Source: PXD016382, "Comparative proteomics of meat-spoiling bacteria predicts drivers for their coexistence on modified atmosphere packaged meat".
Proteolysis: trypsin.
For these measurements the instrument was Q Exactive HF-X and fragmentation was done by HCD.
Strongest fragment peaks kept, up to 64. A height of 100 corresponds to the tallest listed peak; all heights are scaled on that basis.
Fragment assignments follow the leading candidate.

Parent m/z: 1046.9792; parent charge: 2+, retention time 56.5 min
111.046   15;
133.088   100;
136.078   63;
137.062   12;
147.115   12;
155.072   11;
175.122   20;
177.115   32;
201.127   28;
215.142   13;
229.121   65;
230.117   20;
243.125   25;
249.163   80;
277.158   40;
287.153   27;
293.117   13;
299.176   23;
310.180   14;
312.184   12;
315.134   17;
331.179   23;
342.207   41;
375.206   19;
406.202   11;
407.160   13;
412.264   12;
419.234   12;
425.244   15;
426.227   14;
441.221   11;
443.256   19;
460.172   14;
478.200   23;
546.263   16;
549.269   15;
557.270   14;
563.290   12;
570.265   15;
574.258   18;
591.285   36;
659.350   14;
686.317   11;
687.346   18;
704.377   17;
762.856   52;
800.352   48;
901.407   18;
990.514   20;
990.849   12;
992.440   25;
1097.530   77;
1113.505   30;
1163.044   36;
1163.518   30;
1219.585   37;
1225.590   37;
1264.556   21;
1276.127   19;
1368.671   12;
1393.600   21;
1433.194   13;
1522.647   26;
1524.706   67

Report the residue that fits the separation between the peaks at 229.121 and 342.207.
Here the gap is 113.086, a match for leucine or isoleucine (L/I) with its residue mass of 113.084.

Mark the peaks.
y1 +K at 147.115, y2 +Y at 310.180, y3 +M at 441.221, y4 +E at 570.265, y6 +TE at 800.352, y7 +T at 901.407, y9 +DF at 1163.518, y10 +T at 1264.556, y11 +E at 1393.600, y12 +E at 1522.647, b2 +DL at 229.121, b3 +L at 342.207, b4 +T at 443.256, b4-H2O at 425.244, a2 at 201.127, immonium Y at 136.078

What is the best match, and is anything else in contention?
  DLLTQEETDFTTEEMYK | 0.99